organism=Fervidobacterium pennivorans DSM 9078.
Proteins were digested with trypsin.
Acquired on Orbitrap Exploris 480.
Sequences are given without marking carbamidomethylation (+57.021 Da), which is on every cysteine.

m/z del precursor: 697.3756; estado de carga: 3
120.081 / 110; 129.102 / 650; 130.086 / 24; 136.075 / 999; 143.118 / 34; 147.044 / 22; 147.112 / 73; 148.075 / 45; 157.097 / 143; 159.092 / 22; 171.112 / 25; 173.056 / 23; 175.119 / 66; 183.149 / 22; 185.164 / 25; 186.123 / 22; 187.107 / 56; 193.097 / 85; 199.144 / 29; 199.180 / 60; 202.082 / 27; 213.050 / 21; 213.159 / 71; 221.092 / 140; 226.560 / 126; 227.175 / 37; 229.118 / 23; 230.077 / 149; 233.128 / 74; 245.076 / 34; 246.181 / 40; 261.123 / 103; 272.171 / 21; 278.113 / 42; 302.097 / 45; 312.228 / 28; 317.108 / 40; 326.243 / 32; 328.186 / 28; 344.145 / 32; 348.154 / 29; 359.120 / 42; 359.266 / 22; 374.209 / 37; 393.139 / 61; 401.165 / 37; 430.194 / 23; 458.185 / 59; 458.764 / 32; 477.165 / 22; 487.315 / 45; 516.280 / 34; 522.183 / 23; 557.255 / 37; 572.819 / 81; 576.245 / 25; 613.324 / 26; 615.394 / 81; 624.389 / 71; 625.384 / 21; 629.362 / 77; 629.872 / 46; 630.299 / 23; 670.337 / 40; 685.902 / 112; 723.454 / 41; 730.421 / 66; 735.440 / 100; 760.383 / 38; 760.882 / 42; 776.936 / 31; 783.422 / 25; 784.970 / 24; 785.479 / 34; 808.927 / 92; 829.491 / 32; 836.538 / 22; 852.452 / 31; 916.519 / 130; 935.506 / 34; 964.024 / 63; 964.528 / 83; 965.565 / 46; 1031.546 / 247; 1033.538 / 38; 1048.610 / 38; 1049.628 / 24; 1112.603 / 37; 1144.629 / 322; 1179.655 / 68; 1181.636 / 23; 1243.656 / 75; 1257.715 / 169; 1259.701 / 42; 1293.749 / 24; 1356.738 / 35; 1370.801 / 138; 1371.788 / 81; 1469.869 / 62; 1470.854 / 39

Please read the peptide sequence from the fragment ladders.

Precursor m/z = 697.3756, charge = 3+, neutral mass = 2089.105 Da.

The y series is read from the C-terminus and starts from water plus a proton (19.018):
y1 175.119: +156.101 = R
y? 615.394: +440.275 = a gap (residues unknown)
y? 730.421: +115.027 = D
y? 829.491: +99.070 = V
y? 916.519: +87.028 = S
y? 1031.546: +115.027 = D
y? 1144.629: +113.083 = L/I
y? 1257.715: +113.086 = L/I
y? 1370.801: +113.086 = L/I
y? 1469.869: +99.068 = V
MH+ exceeds the last y ion by 620.24, corresponding to a gap (residues unknown)

With a proton (1.007) as the starting point, the b ladder from the N-terminus reads:
b2 221.092: +220.085 = possibly G + Y
b3 278.113: +57.021 = G
b4 393.139: +115.026 = D
b5 522.183: +129.044 = E

b 522.183 plus y 1469.869 differs from the neutral mass plus two protons by 99.07 = V

Putting the steps together: [gap 220.085]GDEVVLLLDSVD[gap 440.275]R. This is not a full sequence. Leu and Ile weigh the same, so both are written L.

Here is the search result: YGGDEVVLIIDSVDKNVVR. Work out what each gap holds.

220.085 Da is YG, whose residues add up to 220.085.
440.275 Da is KNVV, whose residues add up to 440.275.
Calculated mass 2089.106 Da; observed 2089.105 Da.

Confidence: 0.99
Ion assignments: 136.075 imm. Y; 173.056 int(GD); 175.119 y1; 185.164 int(VL-CO); 187.107 int(SV); 193.097 a2; 199.144 int(VV); 199.180 int(LI-CO); 213.159 int(VL); 221.092 b2; 227.175 int(LI); 229.118 int(EV); 230.077 int(GGD); 245.076 int(DE); 278.113 b3; 302.097 int(GDE); 312.228 int(VVL); 326.243 int(VLI); 328.186 int(EVV); 344.145 int(DEV); 359.120 int(GGDE); 393.139 b4; 401.165 int(GDEV); 458.764 y8²⁺; 516.280 y9²⁺; 522.183 b5; 572.819 y10²⁺; 615.394 y5; 629.362 y11²⁺; 685.902 y12²⁺; 730.421 y6; 735.440 y13²⁺; 784.970 y14²⁺; 829.491 y7; 916.519 y8; 964.024 y18²⁺; 964.528 y18²⁺+i; 1031.546 y9; 1144.629 y10; 1257.715 y11; 1370.801 y12; 1469.869 y13
Probably co-isolated: GVNDSPYIMM(ox)ELVHQLVK, charge 3, m/z 697.02; its peaks: 147.112 y1; 157.097 b2; 246.181 y2; 359.266 y3; 723.454 y6; 836.538 y7; 1243.656 y10; 1356.738 y11